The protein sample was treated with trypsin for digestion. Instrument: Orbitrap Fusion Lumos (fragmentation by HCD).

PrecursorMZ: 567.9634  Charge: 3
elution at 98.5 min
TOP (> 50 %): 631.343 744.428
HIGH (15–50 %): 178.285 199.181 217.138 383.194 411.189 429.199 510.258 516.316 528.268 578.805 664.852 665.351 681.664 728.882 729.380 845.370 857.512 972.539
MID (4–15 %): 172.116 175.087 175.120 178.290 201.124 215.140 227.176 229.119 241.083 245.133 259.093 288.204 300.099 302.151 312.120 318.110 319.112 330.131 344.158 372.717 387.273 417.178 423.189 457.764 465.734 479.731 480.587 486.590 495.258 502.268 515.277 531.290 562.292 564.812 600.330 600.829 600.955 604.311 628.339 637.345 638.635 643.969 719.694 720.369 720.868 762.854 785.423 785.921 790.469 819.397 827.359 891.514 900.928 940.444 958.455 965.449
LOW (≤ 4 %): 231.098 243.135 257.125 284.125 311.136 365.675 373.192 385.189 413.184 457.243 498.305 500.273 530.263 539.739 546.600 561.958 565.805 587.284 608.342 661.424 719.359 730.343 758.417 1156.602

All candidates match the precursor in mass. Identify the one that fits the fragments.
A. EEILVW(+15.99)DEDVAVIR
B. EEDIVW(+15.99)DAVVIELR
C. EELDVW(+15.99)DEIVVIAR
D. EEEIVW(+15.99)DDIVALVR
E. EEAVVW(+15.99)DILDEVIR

Candidate E, EEAVVW(+15.99)DILDEVIR. Ion types: b and y; matched: 4 for A, 5 for B, 4 for C, 3 for D and 17 for E.

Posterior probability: 90%
Fragment annotation:
175.12 y1
199.18 int. IL-CO
201.12 int. DI-CO
227.18 int. IL
229.12 int. DI
231.10 a2
241.08 b2-H2O
259.09 b2
288.20 y2
302.15 int. VW(+15.99)
312.12 b3-H2O
318.11 int. W(+15.99)D
330.13 b3
372.72 y6++
387.27 y3
411.19 b4-H2O
417.18 int. VW(+15.99)D
429.20 b4
498.31 y4-H2O
500.27 a5
510.26 b5-H2O
516.32 y4
528.27 b5
530.26 int. VW(+15.99)DI
561.96 precursor-H2O+++
562.29 precursor-NH3+++
578.81 y9-H2O++
628.34 y10-H2O++
631.34 y5
637.35 y10++
730.34 b6
744.43 y6
827.36 b7-H2O
845.37 b7
857.51 y7
940.44 b8-H2O
958.46 b8
972.54 y8
1156.60 y9-H2O